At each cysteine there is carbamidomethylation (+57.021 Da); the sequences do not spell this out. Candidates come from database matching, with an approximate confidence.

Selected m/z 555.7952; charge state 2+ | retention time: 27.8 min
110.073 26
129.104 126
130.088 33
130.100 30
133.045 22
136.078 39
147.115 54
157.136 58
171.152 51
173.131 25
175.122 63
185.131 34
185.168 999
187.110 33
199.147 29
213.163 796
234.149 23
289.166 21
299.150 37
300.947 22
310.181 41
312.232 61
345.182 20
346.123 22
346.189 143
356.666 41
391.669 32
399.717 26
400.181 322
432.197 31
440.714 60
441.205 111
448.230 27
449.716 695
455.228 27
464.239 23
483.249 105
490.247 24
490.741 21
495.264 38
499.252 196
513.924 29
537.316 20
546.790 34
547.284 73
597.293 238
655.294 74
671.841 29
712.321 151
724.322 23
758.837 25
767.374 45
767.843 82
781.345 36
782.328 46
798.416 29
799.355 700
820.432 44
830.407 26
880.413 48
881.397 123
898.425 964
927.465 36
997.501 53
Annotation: 175.122 y1, 289.166 y2, 346.189 y3, 483.249 y4, 597.293 y5, 299.150 y5^2, 712.321 y6, 356.666 y6^2, 799.355 y7, 400.181 y7^2, 898.425 y8, 449.716 y8^2, 997.501 y9, 499.252 y9^2, 213.163 b2, 312.232 b3, 781.345 y7-18, 782.328 y7-17, 391.669 y7-17^2, 880.413 y8-18, 881.397 y8-17, 440.714 y8-18^2, 441.205 y8-17^2, 490.247 y9-18^2, 490.741 y9-17^2, 185.168 a2, 546.790 p-18^2, 547.284 p-17^2, 171.152 internal VV-28, 187.110 internal VS, 199.147 internal VV, 110.073 Imm-H
Candidate sequences:
1. LVVSDNHGNR (0.99)
Chemical formula: C45H75N17O16 | Calculated monoisotopic mass: 1109.5578 Da | Explained intensity: 84% | Bonds covered: 9 of 9 | Neutral mass: 1109.576 Da | Peptide ends: one end was not made by the enzyme | Residues whose order the peaks leave open: none

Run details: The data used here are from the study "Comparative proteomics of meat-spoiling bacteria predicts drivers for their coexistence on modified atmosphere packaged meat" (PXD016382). Experimental condition: material: bacterial cells; medium: meat simulation medium; time: exponential growth phase. The digesting enzyme was trypsin. Acquisition: HCD on Q Exactive HF-X.